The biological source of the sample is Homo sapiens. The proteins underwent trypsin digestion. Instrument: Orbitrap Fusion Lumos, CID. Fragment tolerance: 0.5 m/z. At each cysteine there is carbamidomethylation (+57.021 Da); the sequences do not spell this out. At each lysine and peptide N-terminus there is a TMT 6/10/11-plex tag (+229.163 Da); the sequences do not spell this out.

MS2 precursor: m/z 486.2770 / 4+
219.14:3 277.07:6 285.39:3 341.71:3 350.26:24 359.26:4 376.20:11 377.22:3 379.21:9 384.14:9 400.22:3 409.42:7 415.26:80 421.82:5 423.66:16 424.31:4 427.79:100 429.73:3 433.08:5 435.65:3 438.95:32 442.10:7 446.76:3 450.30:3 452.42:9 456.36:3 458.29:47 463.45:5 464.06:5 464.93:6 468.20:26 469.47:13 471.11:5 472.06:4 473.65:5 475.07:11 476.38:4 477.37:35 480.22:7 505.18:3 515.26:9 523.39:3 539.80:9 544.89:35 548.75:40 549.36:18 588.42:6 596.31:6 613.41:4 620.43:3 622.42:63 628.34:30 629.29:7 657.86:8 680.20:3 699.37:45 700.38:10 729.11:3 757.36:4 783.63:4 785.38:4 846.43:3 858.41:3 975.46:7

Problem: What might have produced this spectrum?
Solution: {"DLGLAFEIPPHM(ox)K": "99%"}

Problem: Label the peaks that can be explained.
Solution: y5(2+) 427.79; y8(2+) 622.42; b2 458.29; b5 699.37; y7(2+) 548.75; b8(2+) 544.89; y9(3+) 438.95; b4 628.34; b5(2+) 350.26; b6(2+) 423.66; y1 376.20; b5 M+1 700.38; y4(2+) 379.21; b3 515.26; y7-H2O(2+) 539.80; y9(2+) 657.86; b7 975.46; b4 M+1 629.29; y1-NH3 359.26; y4 757.36; y1 M+1 377.22; y2 523.39; b6 846.43

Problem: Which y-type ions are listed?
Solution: y1, y2, y4, y5, y7, y8 and y9.

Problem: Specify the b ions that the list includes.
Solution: b2, b3, b4, b5, b6, b7 and b8.

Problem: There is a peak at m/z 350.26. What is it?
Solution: The ion b5(2+) accounts for m/z 350.26: the first 5 residues (DLGLA), charge 2+.

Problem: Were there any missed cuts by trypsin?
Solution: No.